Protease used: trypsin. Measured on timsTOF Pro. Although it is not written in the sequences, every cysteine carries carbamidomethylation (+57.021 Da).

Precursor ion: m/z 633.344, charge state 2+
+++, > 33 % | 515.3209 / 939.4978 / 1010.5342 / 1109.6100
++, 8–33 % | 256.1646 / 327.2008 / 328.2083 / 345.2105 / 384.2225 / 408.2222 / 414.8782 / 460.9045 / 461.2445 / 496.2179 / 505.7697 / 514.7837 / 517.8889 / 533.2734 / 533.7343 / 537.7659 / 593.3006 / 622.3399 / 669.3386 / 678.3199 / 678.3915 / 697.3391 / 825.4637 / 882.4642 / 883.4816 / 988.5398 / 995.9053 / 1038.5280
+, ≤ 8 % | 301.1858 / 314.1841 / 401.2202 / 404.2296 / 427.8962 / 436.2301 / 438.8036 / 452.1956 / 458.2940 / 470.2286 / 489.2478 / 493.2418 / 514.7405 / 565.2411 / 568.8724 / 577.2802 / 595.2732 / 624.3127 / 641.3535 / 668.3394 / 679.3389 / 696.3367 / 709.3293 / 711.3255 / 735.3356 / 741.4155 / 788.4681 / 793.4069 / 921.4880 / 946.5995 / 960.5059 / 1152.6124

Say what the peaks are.
256.1646: b3
327.2008: b4
345.2105: y3
384.2225: b5
404.2296: y7-H2O++
458.2940: y4
461.2445: y9-H2O++
505.7697: y10++
515.3209: y5
678.3915: y6
825.4637: y7
882.4642: y8
921.4880: b10
939.4978: y9
1010.5342: y10
1109.6100: y11

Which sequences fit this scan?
{"GVVAGGFYGITPK": 0.99}

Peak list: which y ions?
y3, y4, y5, y6, y7, y8, y9, y10 and y11.

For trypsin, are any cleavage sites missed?
No.

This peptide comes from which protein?
Ferrichrome-iron receptor (CCNA_01856, A0A0H3C999), residues 522 to 534.

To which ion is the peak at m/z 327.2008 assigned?
It is b4 at m/z 327.2008: the first 4 residues (GVVA), charge 1+.